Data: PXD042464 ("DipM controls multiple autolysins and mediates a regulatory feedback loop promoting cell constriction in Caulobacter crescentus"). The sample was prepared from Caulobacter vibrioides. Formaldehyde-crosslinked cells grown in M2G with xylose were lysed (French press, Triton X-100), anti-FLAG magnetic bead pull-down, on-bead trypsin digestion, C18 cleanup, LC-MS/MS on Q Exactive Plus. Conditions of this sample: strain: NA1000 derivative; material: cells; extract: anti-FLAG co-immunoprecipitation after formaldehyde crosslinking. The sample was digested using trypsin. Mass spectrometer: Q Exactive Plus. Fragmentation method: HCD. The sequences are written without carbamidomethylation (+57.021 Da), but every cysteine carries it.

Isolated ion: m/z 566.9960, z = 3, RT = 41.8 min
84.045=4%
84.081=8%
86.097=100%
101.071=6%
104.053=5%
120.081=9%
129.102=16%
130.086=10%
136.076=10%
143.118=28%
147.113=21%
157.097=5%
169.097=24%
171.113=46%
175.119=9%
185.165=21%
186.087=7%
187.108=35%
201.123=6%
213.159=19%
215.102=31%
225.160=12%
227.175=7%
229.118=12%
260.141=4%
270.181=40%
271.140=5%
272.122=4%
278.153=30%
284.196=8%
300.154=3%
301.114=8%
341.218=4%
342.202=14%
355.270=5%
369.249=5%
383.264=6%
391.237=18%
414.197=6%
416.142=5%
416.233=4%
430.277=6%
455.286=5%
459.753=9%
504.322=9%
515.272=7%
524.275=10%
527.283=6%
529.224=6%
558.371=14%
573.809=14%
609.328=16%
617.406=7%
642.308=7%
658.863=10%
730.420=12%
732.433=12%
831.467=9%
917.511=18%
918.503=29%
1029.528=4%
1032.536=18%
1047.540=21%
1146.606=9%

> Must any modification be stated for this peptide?
The answer is no.

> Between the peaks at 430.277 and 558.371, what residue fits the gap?
The gap equals 128.094 and corresponds to lysine (K), which has a residue mass of 128.095.

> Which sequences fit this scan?
IGVLVAVESTGDKAALR
Assignment confidence: 99%

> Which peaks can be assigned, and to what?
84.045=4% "imm(E-H2O)"
84.081=8% "imm(K-NH3)"
86.097=100% "imm(L/I)"
101.071=6% "?"
104.053=5% "?"
120.081=9% "?"
129.102=16% "int GV-CO"
130.086=10% "?"
136.076=10% "?"
143.118=28% "a2"
147.113=21% "?"
157.097=5% "int GV"
169.097=24% "?"
171.113=46% "b2"
175.119=9% "y1"
185.165=21% "int VL-CO"
186.087=7% "?"
187.108=35% "?"
201.123=6% "int VE-CO"
213.159=19% "int VL"
215.102=31% "?"
225.160=12% "?"
227.175=7% "?"
229.118=12% "int VE"
260.141=4% "?"
270.181=40% "b3"
271.140=5% "?"
272.122=4% "?"
278.153=30% "?"
284.196=8% "int LVA"
300.154=3% "int AVE"
301.114=8% "?"
341.218=4% "?"
342.202=14% "?"
355.270=5% "a4"
369.249=5% "int GVLV"
383.264=6% "b4"
391.237=18% "?"
414.197=6% "?"
416.142=5% "?"
416.233=4% "y8^2+"
430.277=6% "y4"
455.286=5% "?"
459.753=9% "y9^2+"
504.322=9% "?"
515.272=7% "y10-H2O^2+"
524.275=10% "y10^2+"
527.283=6% "?"
529.224=6% "?"
558.371=14% "y5"
573.809=14% "y11^2+"
609.328=16% "y12^2+"
617.406=7% "?"
642.308=7% "?"
658.863=10% "y13^2+"
730.420=12% "y7"
732.433=12% "?"
831.467=9% "y8"
917.511=18% "?"
918.503=29% "y9"
1029.528=4% "y10-H2O"
1032.536=18% "?"
1047.540=21% "y10"
1146.606=9% "y11"
Looks chimeric with: VDGQDLLIMK (2+), giving y1 (147.113); b2 (215.102); b3 (272.122); y2 (278.153); y3 (391.237); y4 (504.322); y5 (617.406); y6 (732.433); y8 (917.511); y9 (1032.536)